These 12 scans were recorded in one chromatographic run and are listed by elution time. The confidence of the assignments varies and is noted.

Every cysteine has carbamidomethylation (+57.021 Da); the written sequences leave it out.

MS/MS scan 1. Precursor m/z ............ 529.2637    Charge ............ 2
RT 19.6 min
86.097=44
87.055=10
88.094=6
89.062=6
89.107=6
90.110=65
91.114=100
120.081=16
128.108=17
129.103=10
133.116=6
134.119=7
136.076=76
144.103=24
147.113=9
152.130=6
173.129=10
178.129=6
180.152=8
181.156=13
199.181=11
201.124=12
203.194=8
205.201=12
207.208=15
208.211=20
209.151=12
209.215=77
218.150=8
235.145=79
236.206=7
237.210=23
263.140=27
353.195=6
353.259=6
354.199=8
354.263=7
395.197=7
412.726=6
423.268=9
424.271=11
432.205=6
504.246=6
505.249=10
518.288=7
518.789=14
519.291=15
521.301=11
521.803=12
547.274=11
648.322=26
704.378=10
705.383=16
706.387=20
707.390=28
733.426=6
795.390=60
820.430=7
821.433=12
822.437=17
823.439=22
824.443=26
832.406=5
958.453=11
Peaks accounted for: none
Sequences that fit: no reliable match

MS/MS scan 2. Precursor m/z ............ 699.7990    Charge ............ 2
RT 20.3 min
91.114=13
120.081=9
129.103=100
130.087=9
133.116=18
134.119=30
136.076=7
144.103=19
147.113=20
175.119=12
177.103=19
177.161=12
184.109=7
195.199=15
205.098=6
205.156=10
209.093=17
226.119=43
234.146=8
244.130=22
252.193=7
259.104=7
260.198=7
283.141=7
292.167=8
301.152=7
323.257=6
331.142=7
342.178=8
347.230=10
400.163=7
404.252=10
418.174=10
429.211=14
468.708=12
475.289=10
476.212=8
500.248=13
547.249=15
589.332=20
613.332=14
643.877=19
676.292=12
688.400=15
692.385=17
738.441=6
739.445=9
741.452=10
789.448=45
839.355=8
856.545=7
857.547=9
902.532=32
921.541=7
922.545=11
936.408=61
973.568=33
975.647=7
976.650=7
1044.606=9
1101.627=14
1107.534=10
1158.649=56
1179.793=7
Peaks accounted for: none
Sequences that fit: unknown

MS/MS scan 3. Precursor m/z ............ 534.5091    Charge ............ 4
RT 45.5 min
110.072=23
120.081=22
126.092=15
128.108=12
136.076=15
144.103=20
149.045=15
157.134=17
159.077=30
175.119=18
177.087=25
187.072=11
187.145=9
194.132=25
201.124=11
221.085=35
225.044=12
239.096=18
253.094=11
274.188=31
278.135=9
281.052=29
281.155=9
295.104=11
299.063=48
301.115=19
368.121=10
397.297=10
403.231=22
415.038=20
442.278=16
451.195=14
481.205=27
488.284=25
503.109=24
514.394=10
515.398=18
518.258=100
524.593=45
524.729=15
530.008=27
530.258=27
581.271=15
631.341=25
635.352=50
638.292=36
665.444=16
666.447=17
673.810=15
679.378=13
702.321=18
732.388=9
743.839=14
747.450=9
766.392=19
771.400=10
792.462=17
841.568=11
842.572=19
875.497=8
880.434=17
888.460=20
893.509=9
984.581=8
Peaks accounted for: none
Sequences that fit: no confident match

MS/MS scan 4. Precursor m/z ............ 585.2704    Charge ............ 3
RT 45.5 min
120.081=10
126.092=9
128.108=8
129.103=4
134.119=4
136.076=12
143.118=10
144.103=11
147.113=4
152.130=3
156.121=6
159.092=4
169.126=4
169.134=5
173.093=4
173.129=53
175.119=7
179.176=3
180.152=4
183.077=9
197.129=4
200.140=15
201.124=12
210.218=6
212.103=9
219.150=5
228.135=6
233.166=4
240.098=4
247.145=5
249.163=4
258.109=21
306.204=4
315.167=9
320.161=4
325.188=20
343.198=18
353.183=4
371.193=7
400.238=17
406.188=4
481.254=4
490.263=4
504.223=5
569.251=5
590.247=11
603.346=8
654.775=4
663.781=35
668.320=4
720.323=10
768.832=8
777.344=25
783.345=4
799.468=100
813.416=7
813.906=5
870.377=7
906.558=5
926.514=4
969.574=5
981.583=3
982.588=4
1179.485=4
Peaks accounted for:
  120.081 imm. F
  136.076 imm. Y
  173.129 a2
  175.119 y1
  201.124 b2
  315.167 b3
  406.188 y3
  504.223 y8²⁺
  569.251 y4
  590.247 y10²⁺
  654.775 y11-H2O²⁺
  663.781 y11²⁺
  668.320 y5
  720.323 y12²⁺
  768.832 y13-NH3²⁺
  777.344 y13²⁺
  783.345 y6
  870.377 y7
  1179.485 y10
Sequences that fit: {"SLNIFGDHSDVYACR": 0.99}
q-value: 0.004

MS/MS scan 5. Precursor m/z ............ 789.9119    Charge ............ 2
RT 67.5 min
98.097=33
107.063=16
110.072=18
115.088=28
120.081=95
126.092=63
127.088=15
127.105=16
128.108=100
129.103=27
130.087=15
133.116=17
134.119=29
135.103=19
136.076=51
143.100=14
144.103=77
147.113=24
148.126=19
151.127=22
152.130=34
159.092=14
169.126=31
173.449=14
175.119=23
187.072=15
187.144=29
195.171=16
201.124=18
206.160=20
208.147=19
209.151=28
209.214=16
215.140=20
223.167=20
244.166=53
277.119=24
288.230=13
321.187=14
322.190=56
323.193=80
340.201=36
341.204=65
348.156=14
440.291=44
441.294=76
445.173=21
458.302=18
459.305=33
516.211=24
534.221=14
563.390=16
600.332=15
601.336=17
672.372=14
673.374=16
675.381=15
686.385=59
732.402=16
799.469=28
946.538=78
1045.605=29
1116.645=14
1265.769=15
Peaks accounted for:
  120.081 imm. F
  129.103 y1-H2O
  130.087 y1-NH3
  147.113 y1
  187.072 b2
  244.166 y2
  348.156 int(FEA)
  445.173 b4-H2O
  516.211 b5-H2O
  534.221 b5
  686.385 y8
  799.469 y9
  946.538 y10
  1045.605 y11
  1116.645 y12
Sequences that fit: {"EGFEAVFIGSGAGLPK": 0.99}
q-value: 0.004

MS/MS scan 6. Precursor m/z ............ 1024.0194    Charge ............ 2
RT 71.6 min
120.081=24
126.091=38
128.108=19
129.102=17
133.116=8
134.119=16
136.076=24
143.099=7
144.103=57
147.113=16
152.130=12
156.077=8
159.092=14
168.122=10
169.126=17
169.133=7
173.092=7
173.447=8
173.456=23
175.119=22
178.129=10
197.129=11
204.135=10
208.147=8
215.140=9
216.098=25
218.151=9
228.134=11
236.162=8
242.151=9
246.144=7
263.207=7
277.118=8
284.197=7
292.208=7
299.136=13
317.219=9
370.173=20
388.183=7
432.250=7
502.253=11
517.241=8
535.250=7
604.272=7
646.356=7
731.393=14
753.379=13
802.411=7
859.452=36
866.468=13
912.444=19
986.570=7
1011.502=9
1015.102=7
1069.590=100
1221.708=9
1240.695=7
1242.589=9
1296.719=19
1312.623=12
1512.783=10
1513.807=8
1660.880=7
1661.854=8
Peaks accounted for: none
Sequences that fit: no peptide assigned

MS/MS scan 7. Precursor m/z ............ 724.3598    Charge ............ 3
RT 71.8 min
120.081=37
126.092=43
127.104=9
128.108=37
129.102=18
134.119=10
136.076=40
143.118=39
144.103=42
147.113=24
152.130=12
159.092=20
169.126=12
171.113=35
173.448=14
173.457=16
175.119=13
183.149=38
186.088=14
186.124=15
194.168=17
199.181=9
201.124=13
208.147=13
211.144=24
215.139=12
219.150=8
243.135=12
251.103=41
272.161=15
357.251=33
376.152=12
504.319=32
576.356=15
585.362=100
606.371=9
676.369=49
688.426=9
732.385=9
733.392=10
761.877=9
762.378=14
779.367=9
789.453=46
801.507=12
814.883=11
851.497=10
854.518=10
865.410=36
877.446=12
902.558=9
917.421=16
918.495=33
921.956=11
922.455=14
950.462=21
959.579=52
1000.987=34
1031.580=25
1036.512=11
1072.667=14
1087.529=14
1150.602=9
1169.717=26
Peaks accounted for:
  120.081 imm. F
  129.102 y1-H2O
  143.118 a2
  147.113 y1
  171.113 b2
  272.161 b3
  357.251 y3
  504.319 y4
  676.369 y6
  779.367 y13²⁺
  789.453 y7
  814.883 y14²⁺
  865.410 y15²⁺
  918.495 y8
  921.956 y16²⁺
  922.455 y16²⁺ M+1
  950.462 y17²⁺
  1000.987 y18²⁺
  1031.580 y9
  1036.512 y19²⁺
Sequences that fit: {"VATGLTADCTQLEIGDFPLK, carrying a sodium ion in place of a proton (+21.982 Da) at an undetermined site": 0.90}

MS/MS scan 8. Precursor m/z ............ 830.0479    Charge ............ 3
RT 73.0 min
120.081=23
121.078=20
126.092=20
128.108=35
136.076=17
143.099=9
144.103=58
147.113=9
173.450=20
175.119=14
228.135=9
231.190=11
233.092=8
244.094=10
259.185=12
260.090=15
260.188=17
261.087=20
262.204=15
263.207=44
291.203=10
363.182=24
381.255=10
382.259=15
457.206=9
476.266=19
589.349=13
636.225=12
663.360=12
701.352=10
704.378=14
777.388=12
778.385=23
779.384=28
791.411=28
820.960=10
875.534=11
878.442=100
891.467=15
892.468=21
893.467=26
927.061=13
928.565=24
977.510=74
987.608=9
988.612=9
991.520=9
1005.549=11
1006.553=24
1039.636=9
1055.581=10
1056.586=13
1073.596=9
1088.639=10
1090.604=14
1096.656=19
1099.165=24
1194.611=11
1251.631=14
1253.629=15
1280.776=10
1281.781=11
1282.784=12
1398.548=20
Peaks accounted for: none
Sequences that fit: unidentified

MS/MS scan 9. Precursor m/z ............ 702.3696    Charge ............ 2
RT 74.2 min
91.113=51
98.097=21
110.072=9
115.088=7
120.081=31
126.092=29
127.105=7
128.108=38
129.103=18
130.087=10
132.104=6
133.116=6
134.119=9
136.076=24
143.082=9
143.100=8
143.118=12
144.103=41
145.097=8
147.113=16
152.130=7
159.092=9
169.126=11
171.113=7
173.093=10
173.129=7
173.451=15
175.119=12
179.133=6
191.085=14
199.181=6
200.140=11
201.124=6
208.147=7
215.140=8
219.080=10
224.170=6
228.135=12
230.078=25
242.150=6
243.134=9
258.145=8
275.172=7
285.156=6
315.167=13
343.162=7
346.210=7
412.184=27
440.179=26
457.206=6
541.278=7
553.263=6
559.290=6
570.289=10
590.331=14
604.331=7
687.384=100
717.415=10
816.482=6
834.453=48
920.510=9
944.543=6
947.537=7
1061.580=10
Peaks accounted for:
  120.081 imm. F
  129.103 y1-H2O
  130.087 y1-NH3
  147.113 y1
  228.135 int(GGL)
  230.078 b3
  258.145 y2-NH3
  275.172 y2
  285.156 int(GLN)
  315.167 a4
  343.162 b4
  346.210 y3
  440.179 b5-NH3
  457.206 b5
  541.278 int(PPFAQ)
  553.263 b6-NH3
  570.289 b6
  590.331 y5
  687.384 y6
  834.453 y7
  947.537 y8
  1061.580 y9
Sequences that fit: {"N[Deamidated]GGLNIFPPFAQK": 0.98}
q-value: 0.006

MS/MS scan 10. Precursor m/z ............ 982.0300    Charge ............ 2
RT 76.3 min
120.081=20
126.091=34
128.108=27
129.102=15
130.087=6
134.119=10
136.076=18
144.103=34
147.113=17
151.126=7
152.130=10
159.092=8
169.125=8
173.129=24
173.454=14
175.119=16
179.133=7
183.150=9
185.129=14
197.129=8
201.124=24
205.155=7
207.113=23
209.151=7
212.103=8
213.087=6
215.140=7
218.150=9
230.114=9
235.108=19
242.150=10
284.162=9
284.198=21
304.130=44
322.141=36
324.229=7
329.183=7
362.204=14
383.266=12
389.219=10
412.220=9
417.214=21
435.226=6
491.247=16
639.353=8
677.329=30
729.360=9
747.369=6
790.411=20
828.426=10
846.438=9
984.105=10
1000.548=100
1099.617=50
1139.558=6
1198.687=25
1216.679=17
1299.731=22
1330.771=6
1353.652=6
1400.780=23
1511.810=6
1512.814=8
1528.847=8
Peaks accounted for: none
Sequences that fit: unassigned

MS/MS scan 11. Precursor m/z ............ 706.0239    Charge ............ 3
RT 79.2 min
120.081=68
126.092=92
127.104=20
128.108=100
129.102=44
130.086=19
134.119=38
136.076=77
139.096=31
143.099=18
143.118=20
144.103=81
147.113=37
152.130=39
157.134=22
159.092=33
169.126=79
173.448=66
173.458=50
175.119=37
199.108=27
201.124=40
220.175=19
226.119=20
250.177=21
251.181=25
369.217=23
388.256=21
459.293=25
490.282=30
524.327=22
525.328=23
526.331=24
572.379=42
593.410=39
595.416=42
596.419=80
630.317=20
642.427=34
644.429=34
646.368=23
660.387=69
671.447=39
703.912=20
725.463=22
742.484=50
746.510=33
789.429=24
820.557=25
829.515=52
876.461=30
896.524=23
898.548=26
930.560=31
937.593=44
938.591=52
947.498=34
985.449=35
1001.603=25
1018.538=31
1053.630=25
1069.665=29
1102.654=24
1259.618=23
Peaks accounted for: none
Sequences that fit: unassigned

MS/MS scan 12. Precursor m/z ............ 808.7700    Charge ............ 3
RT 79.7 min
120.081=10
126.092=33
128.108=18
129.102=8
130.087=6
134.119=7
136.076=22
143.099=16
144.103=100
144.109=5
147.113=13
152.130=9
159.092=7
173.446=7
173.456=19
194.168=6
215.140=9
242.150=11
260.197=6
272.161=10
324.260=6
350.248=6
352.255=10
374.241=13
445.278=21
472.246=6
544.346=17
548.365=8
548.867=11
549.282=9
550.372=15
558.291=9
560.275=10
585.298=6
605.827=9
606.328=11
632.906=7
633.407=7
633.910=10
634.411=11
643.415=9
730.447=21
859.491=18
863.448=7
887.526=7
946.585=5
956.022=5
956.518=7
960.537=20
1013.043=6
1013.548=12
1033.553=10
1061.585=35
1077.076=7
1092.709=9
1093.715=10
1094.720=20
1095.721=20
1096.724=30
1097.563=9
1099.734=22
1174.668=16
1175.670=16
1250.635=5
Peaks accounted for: none
Sequences that fit: no confident match

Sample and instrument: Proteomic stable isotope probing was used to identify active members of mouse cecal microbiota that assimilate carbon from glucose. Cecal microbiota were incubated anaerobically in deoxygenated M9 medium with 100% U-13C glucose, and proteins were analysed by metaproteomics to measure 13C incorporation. Enzyme: trypsin. The instrument was Orbitrap Fusion Lumos, and the fragmentation method was HCD.